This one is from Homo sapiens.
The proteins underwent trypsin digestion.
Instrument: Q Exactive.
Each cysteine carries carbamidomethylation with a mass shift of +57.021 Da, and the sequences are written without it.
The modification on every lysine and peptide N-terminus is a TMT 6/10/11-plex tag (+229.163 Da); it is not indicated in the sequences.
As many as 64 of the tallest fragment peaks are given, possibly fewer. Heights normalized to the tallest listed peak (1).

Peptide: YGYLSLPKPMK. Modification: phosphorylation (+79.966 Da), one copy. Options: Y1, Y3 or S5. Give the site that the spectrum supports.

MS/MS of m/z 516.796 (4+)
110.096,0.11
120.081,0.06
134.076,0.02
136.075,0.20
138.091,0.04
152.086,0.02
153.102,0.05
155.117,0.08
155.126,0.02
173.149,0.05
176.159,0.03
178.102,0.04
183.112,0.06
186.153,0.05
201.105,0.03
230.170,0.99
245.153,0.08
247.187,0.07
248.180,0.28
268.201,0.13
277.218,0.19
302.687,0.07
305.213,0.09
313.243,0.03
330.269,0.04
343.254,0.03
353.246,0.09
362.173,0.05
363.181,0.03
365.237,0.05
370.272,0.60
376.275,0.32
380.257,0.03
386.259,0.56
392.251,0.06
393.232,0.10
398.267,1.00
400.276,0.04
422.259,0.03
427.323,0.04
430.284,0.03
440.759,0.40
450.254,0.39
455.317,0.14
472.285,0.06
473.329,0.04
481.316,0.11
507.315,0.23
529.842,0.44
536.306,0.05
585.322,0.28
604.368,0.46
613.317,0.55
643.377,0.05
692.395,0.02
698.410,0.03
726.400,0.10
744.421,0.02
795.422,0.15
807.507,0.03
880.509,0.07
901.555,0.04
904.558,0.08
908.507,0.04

The answer is S5, corresponding to YGYLS[+79.9663]LPKPMK. Ion evidence (b3 at 613.317 and b4 at 726.400) fits S5, not Y3. Supporting ion data: b1 at 393.232, b2 at 450.254 and b3 at 613.317. Fit: S5, not Y1.

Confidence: 99%
Ion assignments: 136.075 [imm. Y], 230.170 [intact tag], 302.687 [y3++], 365.237 [a1], 376.275 [y1], 393.232 [b1], 422.259 [a2], 450.254 [b2], 481.316 [y4++], 507.315 [y2], 529.842 [y5++], 585.322 [a3], 604.368 [y3], 613.317 [b3], 698.410 [a4], 726.400 [b4], 795.422 [b5-H3PO4], 908.507 [b6-H3PO4]